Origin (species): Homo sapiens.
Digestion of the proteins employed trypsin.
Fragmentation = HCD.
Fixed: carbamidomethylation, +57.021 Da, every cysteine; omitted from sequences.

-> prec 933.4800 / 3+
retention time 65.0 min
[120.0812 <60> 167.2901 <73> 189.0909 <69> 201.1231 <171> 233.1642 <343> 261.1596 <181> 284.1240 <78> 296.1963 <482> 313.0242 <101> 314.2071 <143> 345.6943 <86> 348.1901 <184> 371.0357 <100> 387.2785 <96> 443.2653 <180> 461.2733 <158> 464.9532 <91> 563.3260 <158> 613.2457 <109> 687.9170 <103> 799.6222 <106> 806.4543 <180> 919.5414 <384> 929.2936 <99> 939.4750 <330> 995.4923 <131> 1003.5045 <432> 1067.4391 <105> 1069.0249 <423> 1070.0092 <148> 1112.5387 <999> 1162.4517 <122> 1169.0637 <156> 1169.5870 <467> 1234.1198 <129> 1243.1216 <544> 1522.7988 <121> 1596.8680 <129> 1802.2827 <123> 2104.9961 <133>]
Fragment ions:
Imm-F: 120.0812
b2: 201.1231
internal-IF-CO: 233.1642
internal-IF: 261.1596
b3-H2O: 296.1963
b3: 314.2071
internal-SIF: 348.1901
b4-H2O: 443.2653
b4: 461.2733
y4: 563.3260
y6: 806.4543
y7: 919.5414
y15 2+: 939.4750
y16 2+: 1003.5045
y17 2+: 1069.0249
y18 2+: 1112.5387
Putative IDs:
  ISIFLSMQDEIETEEIIKDIFQR at M+1 (90%)
Modified residues: none
Calculated monoisotopic mass: 2796.4255 Da
Share of listed intensity explained: 58%
Protein match: 5-formyltetrahydrofolate cyclo-ligase (MTHFS, P49914)